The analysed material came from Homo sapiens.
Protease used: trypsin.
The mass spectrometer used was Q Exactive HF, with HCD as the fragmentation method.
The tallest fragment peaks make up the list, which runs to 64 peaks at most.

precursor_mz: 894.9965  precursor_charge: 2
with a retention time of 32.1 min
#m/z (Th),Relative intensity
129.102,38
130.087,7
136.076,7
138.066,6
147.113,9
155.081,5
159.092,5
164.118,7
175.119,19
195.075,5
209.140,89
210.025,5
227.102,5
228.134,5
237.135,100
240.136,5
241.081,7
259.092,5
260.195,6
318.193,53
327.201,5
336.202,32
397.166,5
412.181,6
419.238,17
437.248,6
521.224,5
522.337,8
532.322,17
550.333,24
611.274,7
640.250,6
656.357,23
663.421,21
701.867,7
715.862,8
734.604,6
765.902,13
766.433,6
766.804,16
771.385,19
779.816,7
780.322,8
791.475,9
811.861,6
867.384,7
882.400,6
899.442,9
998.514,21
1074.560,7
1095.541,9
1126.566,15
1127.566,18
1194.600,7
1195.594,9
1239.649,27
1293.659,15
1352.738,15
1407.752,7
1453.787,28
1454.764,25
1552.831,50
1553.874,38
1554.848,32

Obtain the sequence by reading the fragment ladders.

In neutral form, the 2+ precursor at m/z 894.9965 has a mass of 1787.978 Da.

y ladder, read from the C-terminal end, beginning with water plus a proton (19.018):
y1 147.113: +128.095 = K
y2 260.195: +113.082 = L/I
y(n) 656.357: +396.162 = an unread stretch
y(n) 771.385: +115.028 = D
y(n) 899.442: +128.057 = Q
y(n) 998.514: +99.072 = V
y(n) 1126.566: +128.052 = Q
y(n) 1239.649: +113.083 = L/I
y(n) 1352.738: +113.089 = L/I
y(n) 1453.787: +101.049 = T
What remains between the final y ion and the whole peptide (MH+)? 335.20 = an unread stretch

In the b series, reading runs from the N-terminus and begins at a proton (1.007):
b2 237.135: +236.128 = maybe H + V; order not shown
b3 336.202: +99.067 = V
b4 437.248: +101.046 = T
b5 550.333: +113.085 = L/I
b6 663.421: +113.088 = L/I
b7 791.475: +128.054 = Q
b(n) 1293.659: +502.184 = an unread stretch

From b 1293.659, y 656.357 and the neutral mass: 160.02 = C(+57.02)
From b 1293.659, y 260.195 and the neutral mass: 236.14 = maybe H + V; order not shown

Combined: <236.128>VTLLQVQDC[Carbamidomethyl]<236.14>LK. These steps give only the mass of each gap. Each L may be isoleucine.

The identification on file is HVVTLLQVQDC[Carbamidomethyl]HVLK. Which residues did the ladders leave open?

Gap 236.128 -> HV (236.127)
Gap 236.14 -> HV (236.127)
The peptide's calculated mass is 1787.972 Da.

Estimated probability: 99%
Peak identities: [(147.113, "y1"), (260.195, "y2"), (656.357, "y5"), (771.385, "y6"), (899.442, "y7"), (998.514, "y8"), (1126.566, "y9"), (1239.649, "y10"), (1352.738, "y11"), (1453.787, "y12"), (1552.831, "y13"), (237.135, "b2"), (336.202, "b3"), (437.248, "b4"), (550.333, "b5"), (663.421, "b6"), (791.475, "b7"), (1293.659, "b11"), (715.862, "b12 2+"), (129.102, "y1-H2O"), (130.087, "y1-NH3"), (882.400, "y7-NH3"), (318.193, "b3-H2O"), (419.238, "b4-H2O"), (532.322, "b5-H2O"), (209.140, "a2"), (522.337, "a5"), (228.134, "internal QV"), (397.166, "internal C[Carbamidomethyl]HV"), (1127.566, "y9 13C")]